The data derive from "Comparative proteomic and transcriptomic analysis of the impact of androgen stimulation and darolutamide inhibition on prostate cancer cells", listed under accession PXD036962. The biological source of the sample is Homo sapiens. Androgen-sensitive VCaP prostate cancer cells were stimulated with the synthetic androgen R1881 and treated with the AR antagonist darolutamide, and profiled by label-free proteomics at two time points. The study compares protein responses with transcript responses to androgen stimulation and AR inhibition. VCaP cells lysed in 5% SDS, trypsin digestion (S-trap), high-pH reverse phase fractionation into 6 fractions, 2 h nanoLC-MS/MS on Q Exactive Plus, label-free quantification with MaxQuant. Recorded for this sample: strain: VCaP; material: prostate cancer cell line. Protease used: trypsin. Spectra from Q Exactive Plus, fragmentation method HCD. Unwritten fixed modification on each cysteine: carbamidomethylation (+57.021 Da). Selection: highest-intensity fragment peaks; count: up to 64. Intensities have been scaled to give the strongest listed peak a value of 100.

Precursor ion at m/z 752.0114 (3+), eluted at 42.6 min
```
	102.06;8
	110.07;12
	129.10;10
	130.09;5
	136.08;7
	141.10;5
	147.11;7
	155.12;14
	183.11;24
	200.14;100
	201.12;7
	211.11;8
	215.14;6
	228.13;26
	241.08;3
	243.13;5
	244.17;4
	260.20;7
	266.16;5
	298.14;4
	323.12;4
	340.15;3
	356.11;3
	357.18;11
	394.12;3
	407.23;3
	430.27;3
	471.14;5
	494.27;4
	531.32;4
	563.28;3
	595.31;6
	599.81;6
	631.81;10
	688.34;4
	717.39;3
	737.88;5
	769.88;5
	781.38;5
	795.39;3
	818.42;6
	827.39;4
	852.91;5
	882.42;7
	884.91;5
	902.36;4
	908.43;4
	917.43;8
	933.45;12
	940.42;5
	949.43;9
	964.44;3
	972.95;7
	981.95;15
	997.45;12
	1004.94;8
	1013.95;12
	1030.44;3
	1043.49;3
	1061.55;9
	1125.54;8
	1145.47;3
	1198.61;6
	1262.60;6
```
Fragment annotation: y1 at 147.11, y2 at 260.20, y3 at 407.23, y4 at 494.27, y5 at 595.31, y7 at 781.38, y8 at 882.42, y9 at 997.45, y10 at 1125.54, y10 2+ at 563.28, y11 at 1262.60, y11 2+ at 631.81, y12 2+ at 688.34, y13 2+ at 769.88, y14 2+ at 827.39, y15 2+ at 884.91, y16 2+ at 949.43, y17 2+ at 1013.95, b2 at 228.13, b3 at 357.18, y1-H2O at 129.10, y1-NH3 at 130.09, y4-CH4SO at 430.27, y8-CH4SO at 818.42, y9-CH4SO at 933.45, y10-CH4SO at 1061.55, y11-CH4SO at 1198.61, y11-CH4SO 2+ at 599.81, y13-CH4SO 2+ at 737.88, y14-CH4SO 2+ at 795.39, y15-CH4SO 2+ at 852.91, y16-CH4SO 2+ at 917.43, y16-H2O 2+ at 940.42, y17-CH4SO 2+ at 981.95, y17-H2O 2+ at 1004.94, b2-NH3 at 211.11, b3-NH3 at 340.15, a2 at 200.14, internal-LE-CO at 215.14, internal-LE at 243.13, internal-HK at 266.16, internal-DDY at 394.12, Imm-E at 102.06, Imm-H at 110.07, Imm-Y at 136.08
Candidate: NLEEDDYLHKDTGETSM[+15.9949]LK - 0.99
Mods: oxidation on M17; Monoisotopic mass: 2253.0107 Da; Error: +0.7 ppm; Share of listed intensity explained: 80%; Bond coverage: 16 of 18; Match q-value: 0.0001; Protein match: STEAP1 protein (STEAP1, Q9UHE8); Residues: 21-39; Order not fixed by the main ion series: N1-L2, G13-E14